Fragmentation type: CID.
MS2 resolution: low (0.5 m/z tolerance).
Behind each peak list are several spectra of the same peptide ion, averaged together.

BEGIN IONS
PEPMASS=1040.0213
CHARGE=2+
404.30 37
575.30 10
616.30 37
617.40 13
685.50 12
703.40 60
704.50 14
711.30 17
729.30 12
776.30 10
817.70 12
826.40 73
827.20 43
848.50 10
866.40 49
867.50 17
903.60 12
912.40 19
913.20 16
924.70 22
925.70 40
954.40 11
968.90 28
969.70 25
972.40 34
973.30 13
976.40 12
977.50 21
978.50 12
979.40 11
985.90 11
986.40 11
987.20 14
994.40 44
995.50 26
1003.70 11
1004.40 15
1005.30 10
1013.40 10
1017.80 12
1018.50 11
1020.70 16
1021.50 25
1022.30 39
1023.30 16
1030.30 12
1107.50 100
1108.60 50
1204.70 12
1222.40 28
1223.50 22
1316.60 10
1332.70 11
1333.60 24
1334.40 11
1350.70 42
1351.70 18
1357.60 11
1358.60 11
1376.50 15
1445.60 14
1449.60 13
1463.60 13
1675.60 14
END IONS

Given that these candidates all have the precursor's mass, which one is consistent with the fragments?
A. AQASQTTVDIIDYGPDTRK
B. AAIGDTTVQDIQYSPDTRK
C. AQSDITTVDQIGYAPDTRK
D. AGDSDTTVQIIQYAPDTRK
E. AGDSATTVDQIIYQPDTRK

Final answer: B, AAIGDTTVQDIQYSPDTRK. b and y ions that find a matching peak: 5 for A, 19 for B, 7 for C, 10 for D and 9 for E.

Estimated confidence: 99%
Marked peaks: 404.30 = y3, 616.30 = y5, 703.40 = y6, 866.40 = y7, 994.40 = y8, 1107.50 = y9, 1222.40 = y10, 1350.70 = y11, 1449.60 = y12, 826.40 = y14++, 912.40 = y16++, 968.90 = y17++, 1004.40 = y18++, 729.30 = b8, 972.40 = b10, 1376.50 = b13, 1463.60 = b14, 1675.60 = b16, 976.40 = y8-H2O, 977.50 = y8-NH3, 1332.70 = y11-H2O, 1333.60 = y11-NH3, 711.30 = b8-H2O, 954.40 = b10-H2O, 1445.60 = b14-H2O, 617.40 = y5 isotope, 704.50 = y6 isotope, 867.50 = y7 isotope, 973.30 = b10 isotope, 978.50 = y8-NH3 isotope, 995.50 = y8 isotope, 1108.60 = y9 isotope, 1223.50 = y10 isotope, 1334.40 = y11-NH3 isotope, 1351.70 = y11 isotope